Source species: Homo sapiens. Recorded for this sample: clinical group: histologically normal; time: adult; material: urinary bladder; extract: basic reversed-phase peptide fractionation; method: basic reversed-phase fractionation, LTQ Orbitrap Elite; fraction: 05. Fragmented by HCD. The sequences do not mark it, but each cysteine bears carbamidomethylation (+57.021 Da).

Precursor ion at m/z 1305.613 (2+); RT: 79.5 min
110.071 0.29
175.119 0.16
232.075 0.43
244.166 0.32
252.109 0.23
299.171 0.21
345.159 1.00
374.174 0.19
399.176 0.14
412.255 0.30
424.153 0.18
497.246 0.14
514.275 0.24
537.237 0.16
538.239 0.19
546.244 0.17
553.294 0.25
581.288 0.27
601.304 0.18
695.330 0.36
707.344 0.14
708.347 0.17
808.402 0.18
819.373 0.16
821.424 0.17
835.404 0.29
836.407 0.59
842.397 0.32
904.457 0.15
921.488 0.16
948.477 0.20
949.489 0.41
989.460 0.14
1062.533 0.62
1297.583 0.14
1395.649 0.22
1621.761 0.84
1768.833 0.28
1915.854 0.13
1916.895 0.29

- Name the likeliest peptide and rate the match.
  1. CALVHNFFPEAFDYGQLSPQNR | near certain, 99%

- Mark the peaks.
  110.071 Imm-H; 175.119 y(1); 232.075 b(2); 252.109 internal HN; 299.171 internal GQL; 345.159 b(3); 374.174 internal FPE; 399.176 internal HNF; 497.246 y(4)-17; 514.275 y(4); 546.244 internal HNFF; 553.294 a(5); 581.288 b(5); 601.304 y(5); 695.330 b(6); 842.397 b(7); 989.460 b(8); 1062.533 y(9); 1395.649 y(12); 1621.761 y(14); 1768.833 y(15)

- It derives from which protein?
  Smoothelin (SMTN, P53814), residues 835 to 856.

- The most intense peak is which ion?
  The signal at m/z 345.159 is annotated b(3): the first 3 residues (CAL), charge 1+.

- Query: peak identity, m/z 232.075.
  m/z 232.075, ion b(2), the first 2 residues (CA), charge 1+.